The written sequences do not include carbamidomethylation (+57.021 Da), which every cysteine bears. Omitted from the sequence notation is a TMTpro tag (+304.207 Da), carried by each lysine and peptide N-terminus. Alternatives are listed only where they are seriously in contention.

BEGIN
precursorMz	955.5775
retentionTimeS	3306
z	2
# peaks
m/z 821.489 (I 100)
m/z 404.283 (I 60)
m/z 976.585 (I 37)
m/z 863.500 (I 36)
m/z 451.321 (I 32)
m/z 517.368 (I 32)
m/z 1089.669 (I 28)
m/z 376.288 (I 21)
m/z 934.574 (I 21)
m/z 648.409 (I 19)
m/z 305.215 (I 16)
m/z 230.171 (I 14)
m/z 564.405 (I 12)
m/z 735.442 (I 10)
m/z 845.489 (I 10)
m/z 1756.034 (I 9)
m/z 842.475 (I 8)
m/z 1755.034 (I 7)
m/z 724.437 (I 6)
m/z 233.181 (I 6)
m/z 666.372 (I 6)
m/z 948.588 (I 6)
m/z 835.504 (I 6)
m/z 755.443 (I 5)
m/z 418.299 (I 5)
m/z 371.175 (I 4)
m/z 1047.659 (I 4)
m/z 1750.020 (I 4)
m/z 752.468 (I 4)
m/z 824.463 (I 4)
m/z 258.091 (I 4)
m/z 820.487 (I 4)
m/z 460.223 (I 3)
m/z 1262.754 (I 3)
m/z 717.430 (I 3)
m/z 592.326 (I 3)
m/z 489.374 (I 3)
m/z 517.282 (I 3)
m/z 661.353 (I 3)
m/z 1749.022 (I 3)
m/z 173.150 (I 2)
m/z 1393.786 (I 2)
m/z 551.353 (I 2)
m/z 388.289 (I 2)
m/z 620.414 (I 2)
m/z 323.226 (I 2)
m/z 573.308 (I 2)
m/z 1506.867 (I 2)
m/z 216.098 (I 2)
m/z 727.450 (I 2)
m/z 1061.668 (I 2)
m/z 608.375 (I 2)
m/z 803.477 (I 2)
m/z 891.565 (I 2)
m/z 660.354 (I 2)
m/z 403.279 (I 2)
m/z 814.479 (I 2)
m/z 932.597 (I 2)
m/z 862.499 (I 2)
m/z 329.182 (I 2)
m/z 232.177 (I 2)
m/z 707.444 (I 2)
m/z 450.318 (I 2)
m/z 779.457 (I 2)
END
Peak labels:
y(1)	451.321
y(2)	564.405
y(3)	724.437
y(4)	821.489
y(5)	934.574
y(6)	1047.659
y(8)	1262.754
y(9)	1393.786
y(10)	1506.867
b(1)	404.283
b(2)	517.368
b(3)	648.409
b(4)	735.442
b(5)	863.500
b(6)	976.585
b(7)	1089.669
y(4)-H2O	803.477
b(4)-H2O	717.430
b(5)-H2O	845.489
a(1)	376.288
a(2)	489.374
a(3)	620.414
a(4)	707.444
a(5)	835.504
a(6)	948.588
a(7)	1061.668
internal SQ	216.098
internal PC	258.091
internal SQI	329.182
internal LPC	371.175
internal IMSQ	460.223
tag ion	305.215
Likeliest peptide: VIMSQILPCIK
How sure: 0.99
PTMs: only the fixed ones
Molecular formula: C74[13C]14H154N16[15N]4O21S2
Backbone bonds with an ion: 10 of 10
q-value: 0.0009
Organism: Homo sapiens
Measured neutral mass: 1909.140 Da
Stretches of unproven order: none

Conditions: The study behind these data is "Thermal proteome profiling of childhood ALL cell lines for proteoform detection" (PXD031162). The sample analysed here came from Homo sapiens. The sample: material: cells; health: childhood B cell precursor acute lymphoblastic leukemia; extract: soluble protein after heat treatment; fraction: 56. The sample was digested using trypsin. Spectra were acquired by HCD fragmentation; the instrument was Q Exactive HF.